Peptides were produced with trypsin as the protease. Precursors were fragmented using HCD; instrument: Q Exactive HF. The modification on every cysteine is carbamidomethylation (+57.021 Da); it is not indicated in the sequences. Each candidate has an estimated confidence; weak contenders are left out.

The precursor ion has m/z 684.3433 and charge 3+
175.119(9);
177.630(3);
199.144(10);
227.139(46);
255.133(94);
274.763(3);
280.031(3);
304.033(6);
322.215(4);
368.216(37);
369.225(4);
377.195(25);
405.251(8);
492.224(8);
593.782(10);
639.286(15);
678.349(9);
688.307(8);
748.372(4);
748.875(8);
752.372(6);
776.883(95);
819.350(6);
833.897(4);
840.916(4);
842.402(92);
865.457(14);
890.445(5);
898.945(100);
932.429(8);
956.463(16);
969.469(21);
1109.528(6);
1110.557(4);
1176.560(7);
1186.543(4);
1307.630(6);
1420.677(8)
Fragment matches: 175.12 y1, 377.20 y3, 492.22 y4, 639.29 y5, 752.37 y6, 865.46 y7, 1109.53 y9, 748.37 y12(2+), 776.88 y13(2+), 842.40 y14(2+), 898.95 y15(2+), 956.46 y16(2+), 255.13 b2, 368.22 b3, 1186.54 b10, 593.78 b10(2+), 833.90 y14-17(2+), 227.14 a2
Proposed sequence: (+26)-IDLMGMVREDLLFDMAR
How sure: strong
Modified residues: an acetaldehyde adduct on the N-terminus; Precursor error: +1.5 ppm; Share of listed intensity explained: 81%; Cleavages seen: 12 of 16; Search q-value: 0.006; Protein: Adenylyl-sulfate reductase subunit alpha (aprA, A0A9E4N5I0)